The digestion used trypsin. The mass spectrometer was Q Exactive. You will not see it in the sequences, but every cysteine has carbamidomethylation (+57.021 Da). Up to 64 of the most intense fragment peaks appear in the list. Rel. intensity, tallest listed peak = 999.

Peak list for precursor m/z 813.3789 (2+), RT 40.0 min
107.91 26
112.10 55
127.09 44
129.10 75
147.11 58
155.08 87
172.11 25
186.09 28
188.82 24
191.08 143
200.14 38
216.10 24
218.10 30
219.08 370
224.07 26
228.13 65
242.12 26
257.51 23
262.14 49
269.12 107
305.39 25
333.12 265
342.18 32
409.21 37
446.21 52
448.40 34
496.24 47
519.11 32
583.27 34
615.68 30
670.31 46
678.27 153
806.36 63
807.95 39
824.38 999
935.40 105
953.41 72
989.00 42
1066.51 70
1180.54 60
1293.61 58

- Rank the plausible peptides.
  M[Oxidation]ANLNLEPGSSSFDK
Posterior probability: 99%
Other contenders: -

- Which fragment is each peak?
  129.10 is y1-H2O, 147.11 is y1, 155.08 is b2-CH4SO, 186.09 is internal AN, 191.08 is a2, 200.14 is internal NL-CO, 219.08 is b2, 228.13 is internal NL, 242.12 is internal PGS, 262.14 is y2, 269.12 is b3-CH4SO, 333.12 is b3, 342.18 is internal NLN, 409.21 is y3, 446.21 is b4, 496.24 is y4, 583.27 is y5, 670.31 is y6, 806.36 is y8-H2O, 824.38 is y8, 935.40 is y9-H2O, 953.41 is y9, 1066.51 is y10, 1180.54 is y11, 1293.61 is y12

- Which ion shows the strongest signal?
  m/z 824.38 corresponds to y8, i.e. the last 8 residues (PGSSSFDK), charge 1+.

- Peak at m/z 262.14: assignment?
  Peak m/z 262.14 -> y2: the last 2 residues (DK), charge 1+.

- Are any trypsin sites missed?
  None present.

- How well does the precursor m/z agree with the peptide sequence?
  Calculated m/z: 813.3774; error: +1.8 ppm.